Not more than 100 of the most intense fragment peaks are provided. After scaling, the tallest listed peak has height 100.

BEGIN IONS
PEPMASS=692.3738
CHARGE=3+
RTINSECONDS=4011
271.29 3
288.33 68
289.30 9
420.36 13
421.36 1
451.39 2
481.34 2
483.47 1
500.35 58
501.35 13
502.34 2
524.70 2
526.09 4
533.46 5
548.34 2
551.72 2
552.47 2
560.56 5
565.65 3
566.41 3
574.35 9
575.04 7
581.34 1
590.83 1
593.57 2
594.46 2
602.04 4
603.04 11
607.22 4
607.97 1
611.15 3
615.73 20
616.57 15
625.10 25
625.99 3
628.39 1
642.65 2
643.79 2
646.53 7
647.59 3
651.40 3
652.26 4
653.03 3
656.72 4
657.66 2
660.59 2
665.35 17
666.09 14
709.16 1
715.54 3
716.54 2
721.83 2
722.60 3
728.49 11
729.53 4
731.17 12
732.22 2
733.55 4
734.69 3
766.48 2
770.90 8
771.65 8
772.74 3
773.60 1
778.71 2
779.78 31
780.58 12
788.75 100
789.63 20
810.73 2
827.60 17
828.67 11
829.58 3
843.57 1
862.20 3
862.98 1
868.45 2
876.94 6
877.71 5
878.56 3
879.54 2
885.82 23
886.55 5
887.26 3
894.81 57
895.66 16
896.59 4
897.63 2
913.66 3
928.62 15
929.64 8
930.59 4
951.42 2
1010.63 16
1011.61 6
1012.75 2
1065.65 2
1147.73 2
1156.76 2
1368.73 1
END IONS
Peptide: [iTRAQ8plex]-DLLSYNHTVLDPDLR
Est. probability: 99%
Mods: an iTRAQ 8-plex tag on the N-terminus | Formula: C85[13C]7H147N24[15N]O29 | Monoisotopic mass: 2074.1002 Da | Precursor error: -0.3 ppm | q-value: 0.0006 | Protein match: Protein SDA1 homolog (Sdad1, Q5XIQ5) | Location: 83-97 | Observed mass: 2074.100 Da
Ion assignments: y2-NH3+ = 271.29, y2+ = 288.33, b1+ = 420.36, b1+ iso1 = 421.36, y4+ = 500.35, y4+ iso1 = 501.35, b7++ = 574.35, b8++ = 625.10, b3+ = 646.53, b3+ iso1 = 647.59, y6+ = 728.49, y6+ iso1 = 729.53, b10++ = 731.17, b4+ = 733.55, b11-H2O++ = 779.78, b11++ = 788.75, y7+ = 827.60, b13-H2O++ = 885.82, b13++ = 894.81, y8+ = 928.62, y8+ iso1 = 929.64, b6+ = 1010.63, b6+ iso1 = 1011.61, y9+ = 1065.65, b7+ = 1147.73

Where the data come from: The sample was obtained from Rattus rattus. Experimental condition: material: INS-1E insulinoma cells; strain: INS-1E. Enzyme: trypsin. Acquired on LTQ Orbitrap Velos with CID. Fragment masses are of low resolution, good to about 0.5 m/z.